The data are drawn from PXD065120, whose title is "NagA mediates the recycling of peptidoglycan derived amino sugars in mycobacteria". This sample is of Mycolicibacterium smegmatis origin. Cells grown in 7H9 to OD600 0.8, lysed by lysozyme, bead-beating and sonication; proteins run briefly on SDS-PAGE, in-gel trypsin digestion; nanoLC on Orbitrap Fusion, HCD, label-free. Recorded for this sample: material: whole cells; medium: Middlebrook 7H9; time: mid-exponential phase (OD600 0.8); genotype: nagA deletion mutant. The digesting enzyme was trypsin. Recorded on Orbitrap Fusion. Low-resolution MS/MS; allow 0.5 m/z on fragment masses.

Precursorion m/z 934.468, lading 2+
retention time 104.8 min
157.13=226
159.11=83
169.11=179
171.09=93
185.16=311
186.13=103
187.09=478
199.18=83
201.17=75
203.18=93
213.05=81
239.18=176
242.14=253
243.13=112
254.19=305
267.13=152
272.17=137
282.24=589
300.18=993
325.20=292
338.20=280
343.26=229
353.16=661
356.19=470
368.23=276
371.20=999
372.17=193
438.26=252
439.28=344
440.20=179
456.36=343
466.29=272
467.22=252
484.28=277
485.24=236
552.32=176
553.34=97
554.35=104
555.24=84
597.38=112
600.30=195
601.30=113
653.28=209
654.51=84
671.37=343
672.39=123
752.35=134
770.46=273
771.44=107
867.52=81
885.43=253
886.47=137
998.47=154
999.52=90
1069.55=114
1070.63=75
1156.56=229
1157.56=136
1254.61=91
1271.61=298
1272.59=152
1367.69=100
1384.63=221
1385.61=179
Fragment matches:
  356.19 y3+ +HTV
  485.24 y4+ +E
  600.30 y5+ +D
  671.37 y6+ +A
  770.46 y7+ +V
  885.43 y8+ +D
  998.47 y9+ +L
  1069.55 y10+ +A
  1156.56 y11+ +S
  1271.61 y12+ +D
  1384.63 y13+ +L
  187.09 b2+ +EG
  300.18 b3+ +L
  371.20 b4+ +A
  484.28 b5+ +I
  597.38 b6+ +L
  201.17 y2-H2O+
  338.20 y3-H2O+
  653.28 y6-H2O+
  752.35 y7-H2O+
  169.11 b2-H2O+
  282.24 b3-H2O+
  353.16 b4-H2O+
  466.29 b5-H2O+
  159.11 a2+
  272.17 a3+
  343.26 a4+
  456.36 a5+
  372.17 b4+ isotope
  672.39 y6+ isotope
  886.47 y8+ isotope
  999.52 y9+ isotope
  1157.56 y11+ isotope
  1272.59 y12+ isotope
  1385.61 y13+ isotope
Proposed peptide: EGLAILDSALDVADEHTV (99%)
Chemical formula: C80H130N20O31; Backbone bonds with an ion: 14 of 17; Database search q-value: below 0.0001; Protein match: Adenosylmethionine--8-amino-7-oxononanoate transaminase (MSMEG_2450, A0QV52); Protein positions: 444-461; Order not fixed by the main ion series: E1-G2, H16-V18